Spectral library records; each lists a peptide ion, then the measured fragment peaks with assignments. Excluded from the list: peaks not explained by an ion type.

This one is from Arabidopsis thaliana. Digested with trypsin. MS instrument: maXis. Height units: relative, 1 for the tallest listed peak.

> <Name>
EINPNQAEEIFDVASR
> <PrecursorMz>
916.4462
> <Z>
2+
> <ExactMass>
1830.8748
- 243.134 | 0.08 b2
- 262.150 | 0.16 y2
- 333.189 | 0.19 y3
- 339.161 | 0.28 b3-H2O
- 357.178 | 0.25 b3
- 432.255 | 0.09 y4
- 547.281 | 0.17 y5
- 669.281 | 0.11 internal PNQAEE
- 678.319 | 0.23 b6-H2O
- 694.351 | 0.44 y6
- 729.353 | 0.22 y13-H2O++
- 738.359 | 1.00 y13++
- 749.352 | 0.14 b7-H2O
- 767.378 | 0.13 b7
- 786.369 | 0.11 y14-H2O++
- 795.382 | 0.76 y14++
- 807.440 | 0.19 y7
- 896.425 | 0.07 b8
- 936.477 | 0.31 y8
- 1065.527 | 0.30 y9
- 1136.559 | 0.19 y10
- 1264.622 | 0.18 y11
- 1378.656 | 0.09 y12
- 1475.711 | 0.41 y13
- 1589.756 | 0.07 y14
Confidence in the match: secure

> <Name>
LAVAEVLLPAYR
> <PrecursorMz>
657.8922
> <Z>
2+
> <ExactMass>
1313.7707
- 355.236 | 0.07 b4
- 371.193 | 0.25 internal AVAE
- 484.276 | 0.29 b5
- 489.250 | 0.08 y4-NH3
- 506.274 | 0.81 y4
- 583.344 | 0.10 b6
- 619.352 | 0.51 y5
- 732.438 | 0.88 y6
- 831.509 | 1.00 y7
- 960.549 | 0.71 y8
- 1031.585 | 0.86 y9
- 1130.665 | 0.07 y10
Confidence in the match: secure